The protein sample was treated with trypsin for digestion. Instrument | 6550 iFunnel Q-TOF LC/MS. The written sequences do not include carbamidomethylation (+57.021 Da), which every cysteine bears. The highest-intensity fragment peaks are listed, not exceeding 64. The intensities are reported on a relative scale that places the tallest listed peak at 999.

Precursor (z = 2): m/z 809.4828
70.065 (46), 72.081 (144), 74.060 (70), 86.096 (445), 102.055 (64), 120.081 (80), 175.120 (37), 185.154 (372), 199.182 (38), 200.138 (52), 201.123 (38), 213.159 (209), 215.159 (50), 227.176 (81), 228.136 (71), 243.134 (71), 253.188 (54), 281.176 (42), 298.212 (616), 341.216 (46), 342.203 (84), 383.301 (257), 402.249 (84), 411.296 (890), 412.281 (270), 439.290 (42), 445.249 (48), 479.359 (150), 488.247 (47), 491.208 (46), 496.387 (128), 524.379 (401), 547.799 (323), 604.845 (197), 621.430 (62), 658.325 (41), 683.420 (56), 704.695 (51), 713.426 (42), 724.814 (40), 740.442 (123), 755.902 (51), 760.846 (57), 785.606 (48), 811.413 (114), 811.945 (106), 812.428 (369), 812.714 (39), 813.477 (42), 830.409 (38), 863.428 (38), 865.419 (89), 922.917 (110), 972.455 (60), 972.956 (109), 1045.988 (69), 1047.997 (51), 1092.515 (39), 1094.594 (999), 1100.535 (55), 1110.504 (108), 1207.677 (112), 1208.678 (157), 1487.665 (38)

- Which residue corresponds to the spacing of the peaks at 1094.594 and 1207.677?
  The interval measures 113.083 and matches leucine or isoleucine (L/I), residue mass 113.084.

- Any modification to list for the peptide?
  None to report.

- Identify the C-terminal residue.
  Arginine, written R.

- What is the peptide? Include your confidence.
  - IALLLPQEGPLAGVAR | very high, 99%

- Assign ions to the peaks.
  175.120	y1
402.249	y4
683.420	y7
740.442	y8
1094.594	y11
547.799	y11²⁺
1207.677	y12
298.212	b3
411.296	b4
524.379	b5
621.430	b6
383.301	a4
496.387	a5
199.182	int. LL-CO
227.176	int. LL
228.136	int. AGV
341.216	int. LAGV
70.065	imm. P
72.081	imm. V
86.096	imm. L/I
102.055	imm. E
1208.678	y12 13C

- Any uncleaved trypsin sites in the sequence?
  There are none.